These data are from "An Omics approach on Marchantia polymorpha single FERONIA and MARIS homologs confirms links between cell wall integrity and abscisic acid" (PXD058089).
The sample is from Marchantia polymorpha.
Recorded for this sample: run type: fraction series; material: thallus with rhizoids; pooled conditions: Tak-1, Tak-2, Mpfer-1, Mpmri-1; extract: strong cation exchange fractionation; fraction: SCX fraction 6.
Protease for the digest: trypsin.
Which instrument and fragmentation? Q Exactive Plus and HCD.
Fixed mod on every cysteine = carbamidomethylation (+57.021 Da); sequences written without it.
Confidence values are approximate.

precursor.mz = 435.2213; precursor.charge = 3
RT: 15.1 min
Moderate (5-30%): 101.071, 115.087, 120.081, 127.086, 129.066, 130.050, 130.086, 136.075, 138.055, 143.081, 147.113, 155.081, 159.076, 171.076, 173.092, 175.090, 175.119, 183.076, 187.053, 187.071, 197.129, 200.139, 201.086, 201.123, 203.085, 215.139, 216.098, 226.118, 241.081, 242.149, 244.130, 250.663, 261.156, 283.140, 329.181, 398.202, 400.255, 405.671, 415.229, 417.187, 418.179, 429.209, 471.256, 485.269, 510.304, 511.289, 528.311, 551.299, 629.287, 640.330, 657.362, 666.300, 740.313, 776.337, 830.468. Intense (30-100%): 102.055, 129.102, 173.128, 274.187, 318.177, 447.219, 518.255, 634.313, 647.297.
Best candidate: AKTNLEEAEGNK - confident, 99%
PTMs: none
Error: +0.4 ppm
Explained intensity: 49%
Bond coverage: 9 of 11
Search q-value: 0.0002
Species: Marchantia polymorpha
Residues whose order the peaks leave open: A1-K2, T3-N4
Identified fragments: 129.102 = y1-H2O; 102.055 = imm E; 318.177 = y3; 647.297 = y6; 518.255 = y5; 447.219 = y4; 147.113 = y1; 415.229 = b4; 528.311 = b5; 429.209 = y4-H2O; 200.139 = b2; 130.086 = y1-NH3; 629.287 = y6-H2O; 329.181 = b6(2+); 398.202 = b4-NH3; 261.156 = y2; 511.289 = b5-NH3; 776.337 = y7; 657.362 = b6; 510.304 = b5-H2O; 640.330 = b6-NH3; 244.130 = y2-NH3